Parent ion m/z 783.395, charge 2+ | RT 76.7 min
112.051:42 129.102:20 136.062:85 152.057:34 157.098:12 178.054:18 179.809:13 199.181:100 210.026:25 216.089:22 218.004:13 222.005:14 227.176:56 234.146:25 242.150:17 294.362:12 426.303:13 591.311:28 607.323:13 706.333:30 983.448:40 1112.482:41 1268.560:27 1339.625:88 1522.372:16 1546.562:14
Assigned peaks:
234.146,y2
591.311,y6
706.333,y7
983.448,y9
1112.482,y10
1268.560,y12
1339.625,y13
227.176,b2
129.102,y1-18
199.181,a2
157.098,int(GV)
242.150,int(IAG)
Top candidate: IIAGVENYDSGNVSK, 99%
Theoretical neutral mass: 1564.7733 Da; Matched intensity: 59%; Bond coverage: 7 of 14; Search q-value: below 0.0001; Neutral mass: 1564.775 Da

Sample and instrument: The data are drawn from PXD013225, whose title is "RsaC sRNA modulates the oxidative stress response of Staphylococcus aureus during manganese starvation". Sampled organism(s): Staphylococcus aureus. Sample details: material: cytoplasmic proteins; method: label-free nanoLC-MS/MS. Digested with trypsin.